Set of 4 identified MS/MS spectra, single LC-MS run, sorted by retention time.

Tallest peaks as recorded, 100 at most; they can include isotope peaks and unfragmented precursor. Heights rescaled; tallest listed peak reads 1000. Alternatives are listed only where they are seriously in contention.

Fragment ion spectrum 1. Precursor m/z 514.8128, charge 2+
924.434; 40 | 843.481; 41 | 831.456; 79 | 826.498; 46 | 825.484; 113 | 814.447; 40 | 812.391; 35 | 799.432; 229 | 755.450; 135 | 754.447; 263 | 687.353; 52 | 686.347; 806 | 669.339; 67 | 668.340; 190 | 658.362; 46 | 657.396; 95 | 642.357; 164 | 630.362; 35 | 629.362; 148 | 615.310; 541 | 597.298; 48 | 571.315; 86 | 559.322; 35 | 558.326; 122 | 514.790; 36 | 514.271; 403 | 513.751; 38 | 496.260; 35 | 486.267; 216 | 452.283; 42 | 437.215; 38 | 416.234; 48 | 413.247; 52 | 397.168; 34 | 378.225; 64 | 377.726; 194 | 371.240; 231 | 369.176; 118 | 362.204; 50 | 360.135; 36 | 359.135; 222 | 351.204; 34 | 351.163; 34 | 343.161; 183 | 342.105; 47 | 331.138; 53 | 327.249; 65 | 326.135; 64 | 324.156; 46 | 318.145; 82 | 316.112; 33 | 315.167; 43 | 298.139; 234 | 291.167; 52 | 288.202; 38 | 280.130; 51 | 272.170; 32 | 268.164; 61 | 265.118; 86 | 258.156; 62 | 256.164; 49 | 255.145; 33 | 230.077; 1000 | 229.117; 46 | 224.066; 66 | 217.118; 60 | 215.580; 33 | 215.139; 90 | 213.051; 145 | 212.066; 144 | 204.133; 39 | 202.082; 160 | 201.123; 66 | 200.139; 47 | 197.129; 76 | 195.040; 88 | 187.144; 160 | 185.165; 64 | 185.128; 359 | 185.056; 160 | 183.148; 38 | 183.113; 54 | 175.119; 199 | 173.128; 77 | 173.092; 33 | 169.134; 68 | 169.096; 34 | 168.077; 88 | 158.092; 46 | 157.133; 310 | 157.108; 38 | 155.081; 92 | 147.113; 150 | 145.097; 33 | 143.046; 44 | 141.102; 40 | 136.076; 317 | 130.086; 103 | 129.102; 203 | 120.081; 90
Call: LATIAPVAGSK picked at isotope +1 (prob. 99%)
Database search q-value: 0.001
Fragment assignments: 129.102 (y1-H2O), 130.086 (y1-NH3), 147.113 (y1), 157.133 (a2), 185.128 (b2), 217.118 (y2-NH3), 268.164 (b3-H2O), 291.167 (y3), 362.204 (y4), 413.247 (y9-H2O++), 452.283 (b5-H2O), 558.326 (y6), 629.362 (y7), 630.362 (y7 13C), 825.484 (y9-H2O)

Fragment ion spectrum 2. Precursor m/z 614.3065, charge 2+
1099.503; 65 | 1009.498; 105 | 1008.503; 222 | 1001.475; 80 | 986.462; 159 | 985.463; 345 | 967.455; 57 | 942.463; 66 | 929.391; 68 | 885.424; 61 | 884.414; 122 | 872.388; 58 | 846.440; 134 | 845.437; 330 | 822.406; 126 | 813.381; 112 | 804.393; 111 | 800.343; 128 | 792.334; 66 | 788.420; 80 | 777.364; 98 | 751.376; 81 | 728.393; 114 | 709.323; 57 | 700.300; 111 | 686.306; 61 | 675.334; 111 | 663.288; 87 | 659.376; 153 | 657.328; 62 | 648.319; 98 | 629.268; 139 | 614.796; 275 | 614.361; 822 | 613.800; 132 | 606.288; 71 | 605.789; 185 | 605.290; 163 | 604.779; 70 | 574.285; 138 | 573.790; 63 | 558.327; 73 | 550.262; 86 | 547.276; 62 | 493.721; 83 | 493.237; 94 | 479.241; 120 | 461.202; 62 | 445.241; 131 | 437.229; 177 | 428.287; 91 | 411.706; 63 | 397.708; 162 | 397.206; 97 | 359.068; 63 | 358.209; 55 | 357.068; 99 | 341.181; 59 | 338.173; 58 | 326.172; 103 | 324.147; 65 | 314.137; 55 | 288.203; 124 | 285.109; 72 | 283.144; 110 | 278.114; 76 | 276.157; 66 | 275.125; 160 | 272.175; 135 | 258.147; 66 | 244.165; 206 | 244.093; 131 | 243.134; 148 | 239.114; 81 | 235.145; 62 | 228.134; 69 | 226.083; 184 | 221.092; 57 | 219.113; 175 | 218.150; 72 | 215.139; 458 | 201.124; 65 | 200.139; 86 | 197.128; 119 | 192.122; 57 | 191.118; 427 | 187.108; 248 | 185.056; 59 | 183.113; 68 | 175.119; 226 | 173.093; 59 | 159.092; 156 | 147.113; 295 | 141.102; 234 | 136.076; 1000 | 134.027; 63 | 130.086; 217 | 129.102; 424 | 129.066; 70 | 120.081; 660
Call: AFYGETISNPK picked at isotope +1 (prob. 99%)
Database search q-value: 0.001
Fragment assignments: 120.081 (immonium F), 129.102 (y1-H2O), 130.086 (y1-NH3), 136.076 (immonium Y), 147.113 (y1), 191.118 (a2), 192.122 (a2 13C), 219.113 (b2), 244.165 (y2), 341.181 (y3-NH3), 358.209 (y3), 445.241 (y4), 558.327 (y5), 605.290 (parent-NH3++), 605.789 (parent-NH3++ 13C), 606.288 (parent-NH3++ 13C2), 659.376 (y6), 788.420 (y7), 845.437 (y8), 846.440 (y8 13C), 1008.503 (y9), 1009.498 (y9 13C)

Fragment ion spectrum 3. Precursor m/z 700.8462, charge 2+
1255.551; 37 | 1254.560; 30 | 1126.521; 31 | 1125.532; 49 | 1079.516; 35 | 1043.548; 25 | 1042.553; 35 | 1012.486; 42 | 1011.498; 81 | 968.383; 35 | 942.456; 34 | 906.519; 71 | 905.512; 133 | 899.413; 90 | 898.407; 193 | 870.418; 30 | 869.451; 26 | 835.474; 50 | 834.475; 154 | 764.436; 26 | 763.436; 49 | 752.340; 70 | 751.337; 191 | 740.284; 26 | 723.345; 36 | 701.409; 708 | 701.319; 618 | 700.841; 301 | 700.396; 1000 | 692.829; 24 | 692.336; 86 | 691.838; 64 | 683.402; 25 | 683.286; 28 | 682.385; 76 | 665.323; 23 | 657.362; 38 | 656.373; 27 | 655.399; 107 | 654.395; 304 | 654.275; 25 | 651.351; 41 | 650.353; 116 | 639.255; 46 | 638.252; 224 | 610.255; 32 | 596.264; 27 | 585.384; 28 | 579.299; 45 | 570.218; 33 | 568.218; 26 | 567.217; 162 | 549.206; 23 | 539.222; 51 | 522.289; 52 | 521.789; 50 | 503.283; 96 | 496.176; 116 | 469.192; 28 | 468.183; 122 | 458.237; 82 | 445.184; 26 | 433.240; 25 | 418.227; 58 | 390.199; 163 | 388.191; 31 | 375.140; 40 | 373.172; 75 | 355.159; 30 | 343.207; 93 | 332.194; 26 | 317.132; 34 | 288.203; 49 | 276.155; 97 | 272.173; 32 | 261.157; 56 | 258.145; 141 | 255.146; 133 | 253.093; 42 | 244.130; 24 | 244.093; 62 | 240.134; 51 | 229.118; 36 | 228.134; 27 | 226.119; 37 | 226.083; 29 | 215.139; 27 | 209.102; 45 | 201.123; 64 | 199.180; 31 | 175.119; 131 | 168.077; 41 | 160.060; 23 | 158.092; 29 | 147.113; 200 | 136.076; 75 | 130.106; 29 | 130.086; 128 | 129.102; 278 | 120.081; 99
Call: AN[Deamidated]GDHAAIFLNEK (prob. 98%)
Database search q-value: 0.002
Fragment assignments: 120.081 (immonium F), 129.102 (y1-H2O), 130.086 (y1-NH3), 130.106 (y1-H2O 13C), 147.113 (y1), 209.102 (internal HA), 226.083 (b3-H2O), 228.134 (internal LN), 244.093 (b3), 253.093 (internal DH), 258.145 (y2-H2O), 276.155 (y2), 332.194 (internal AIF), 373.172 (y3-NH3), 390.199 (y3), 468.183 (a5), 496.176 (b5), 503.283 (y4), 521.789 (y9++), 522.289 (y9++ 13C), 539.222 (a6), 549.206 (b6-H2O), 567.217 (b6), 568.218 (b6 13C), 579.299 (y10++), 610.255 (a7), 638.252 (b7), 639.255 (b7 13C), 650.353 (y5), 651.351 (y5 13C), 665.323 (y12++), 691.838 (parent-H2O++), 692.336 (parent-NH3++), 700.841 (parent++), 723.345 (a8), 751.337 (b8), 752.340 (b8 13C), 763.436 (y6), 764.436 (y6 13C), 834.475 (y7), 835.474 (y7 13C), 898.407 (b9), 899.413 (b9 13C), 905.512 (y8), 906.519 (y8 13C), 1011.498 (b10), 1042.553 (y9), 1043.548 (y9 13C), 1125.532 (b11), 1254.560 (b12)

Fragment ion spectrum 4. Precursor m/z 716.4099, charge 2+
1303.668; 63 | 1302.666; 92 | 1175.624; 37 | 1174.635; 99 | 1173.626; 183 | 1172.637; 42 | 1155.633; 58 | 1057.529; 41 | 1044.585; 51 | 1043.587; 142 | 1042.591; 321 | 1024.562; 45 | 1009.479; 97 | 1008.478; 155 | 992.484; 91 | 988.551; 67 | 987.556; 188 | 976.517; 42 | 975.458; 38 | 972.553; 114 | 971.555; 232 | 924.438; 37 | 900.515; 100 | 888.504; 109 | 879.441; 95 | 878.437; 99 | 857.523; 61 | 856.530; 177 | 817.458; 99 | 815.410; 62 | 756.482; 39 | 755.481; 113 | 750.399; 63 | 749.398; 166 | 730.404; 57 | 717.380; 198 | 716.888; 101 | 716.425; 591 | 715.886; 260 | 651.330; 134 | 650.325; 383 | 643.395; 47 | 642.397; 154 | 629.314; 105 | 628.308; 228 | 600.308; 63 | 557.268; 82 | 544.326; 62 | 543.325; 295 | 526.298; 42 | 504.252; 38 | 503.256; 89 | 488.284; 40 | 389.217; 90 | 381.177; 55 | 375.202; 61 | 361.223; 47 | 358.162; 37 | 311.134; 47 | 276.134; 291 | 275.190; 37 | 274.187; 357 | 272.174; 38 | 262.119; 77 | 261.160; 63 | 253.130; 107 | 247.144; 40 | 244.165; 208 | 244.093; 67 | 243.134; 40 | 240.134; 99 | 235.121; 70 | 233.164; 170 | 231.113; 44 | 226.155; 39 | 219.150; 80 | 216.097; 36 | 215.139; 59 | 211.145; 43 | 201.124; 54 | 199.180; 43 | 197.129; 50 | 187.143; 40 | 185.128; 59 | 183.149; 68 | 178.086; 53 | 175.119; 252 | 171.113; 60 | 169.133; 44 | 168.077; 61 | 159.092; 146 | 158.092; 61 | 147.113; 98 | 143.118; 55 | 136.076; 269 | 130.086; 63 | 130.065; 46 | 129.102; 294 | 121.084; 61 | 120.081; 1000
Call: AGFIADTLVPVATR picked at isotope +1 (prob. 99%)
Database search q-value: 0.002
Fragment assignments: 120.081 (immonium F), 121.084 (immonium F 13C), 158.092 (y1-NH3), 175.119 (y1), 276.134 (b3), 361.223 (a4), 389.217 (b4), 526.298 (y5-NH3), 543.325 (y5), 544.326 (y5 13C), 557.268 (b6-H2O), 642.397 (y6), 643.395 (y6 13C), 755.481 (y7), 756.482 (y7 13C), 856.530 (y8), 971.555 (y9), 972.553 (y9 13C), 1024.562 (y10-H2O), 1042.591 (y10), 1043.587 (y10 13C), 1044.585 (y10 13C2), 1155.633 (b12)

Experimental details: Protease for the digest: trypsin. Measured on Q Exactive HF (HCD).